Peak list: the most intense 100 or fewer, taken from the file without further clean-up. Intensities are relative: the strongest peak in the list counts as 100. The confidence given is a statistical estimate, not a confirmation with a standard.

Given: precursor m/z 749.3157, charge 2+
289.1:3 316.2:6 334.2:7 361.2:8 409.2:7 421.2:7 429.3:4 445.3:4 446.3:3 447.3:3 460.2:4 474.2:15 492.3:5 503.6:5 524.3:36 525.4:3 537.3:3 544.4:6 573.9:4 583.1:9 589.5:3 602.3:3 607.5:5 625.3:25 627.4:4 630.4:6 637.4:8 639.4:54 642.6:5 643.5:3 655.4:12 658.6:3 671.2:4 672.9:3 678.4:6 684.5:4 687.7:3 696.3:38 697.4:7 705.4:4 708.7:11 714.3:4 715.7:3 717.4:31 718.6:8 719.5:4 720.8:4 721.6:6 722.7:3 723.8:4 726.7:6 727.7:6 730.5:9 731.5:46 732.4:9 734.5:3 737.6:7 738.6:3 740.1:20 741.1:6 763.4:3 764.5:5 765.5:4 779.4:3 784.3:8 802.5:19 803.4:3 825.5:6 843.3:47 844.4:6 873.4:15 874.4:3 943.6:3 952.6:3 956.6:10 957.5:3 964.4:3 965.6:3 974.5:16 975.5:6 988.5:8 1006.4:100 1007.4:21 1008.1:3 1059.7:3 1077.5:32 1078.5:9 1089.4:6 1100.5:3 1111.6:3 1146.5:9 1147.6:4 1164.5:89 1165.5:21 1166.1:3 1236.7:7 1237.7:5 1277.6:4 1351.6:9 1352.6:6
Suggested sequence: GYISAYM(ox)ATDM(ox)DK [0.99]
Elemental formula: C63H96N14O24S2; Calculated monoisotopic mass: 1496.6163 Da; Precursor mass error: +0.3 ppm; Explained intensity: 67%; Backbone bonds with an ion: 11 of 12; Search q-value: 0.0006; Organism: Butyrivibrio fibrisolvens; Neutral mass: 1496.617 Da; Order not fixed by the main ion series: G1-Y2
Labelled peaks: [(409.2, "y3"), (524.3, "y4"), (625.3, "y5"), (696.3, "y6"), (843.3, "y7"), (1006.4, "y8"), (1077.5, "y9"), (1164.5, "y10"), (583.1, "y10^2+"), (1277.6, "y11"), (639.4, "y11^2+"), (334.2, "b3"), (421.2, "b4"), (492.3, "b5"), (655.4, "b6"), (802.5, "b7"), (873.4, "b8"), (974.5, "b9"), (1236.7, "b11"), (1351.6, "b12"), (678.4, "y6-H2O"), (988.5, "y8-H2O"), (1146.5, "y10-H2O"), (316.2, "b3-H2O"), (474.2, "b5-H2O"), (637.4, "b6-H2O"), (784.3, "b7-H2O"), (956.6, "b9-H2O"), (627.4, "a6"), (525.4, "y4 iso1"), (697.4, "y6 iso1"), (803.4, "b7 iso1"), (844.4, "y7 iso1"), (874.4, "b8 iso1"), (957.5, "b9-H2O iso1"), (975.5, "b9 iso1"), (1007.4, "y8 iso1"), (1078.5, "y9 iso1"), (1165.5, "y10 iso1"), (1237.7, "b11 iso1"), (1352.6, "b12 iso1")]

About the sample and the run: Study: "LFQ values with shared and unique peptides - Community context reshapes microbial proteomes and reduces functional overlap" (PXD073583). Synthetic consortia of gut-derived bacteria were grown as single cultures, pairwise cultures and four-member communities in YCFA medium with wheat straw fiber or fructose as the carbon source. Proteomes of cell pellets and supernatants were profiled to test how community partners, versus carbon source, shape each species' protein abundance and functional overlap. The peptides result from digestion with trypsin. Fragmentation type: CID. The fragment scans are low resolution (about ±0.5 m/z).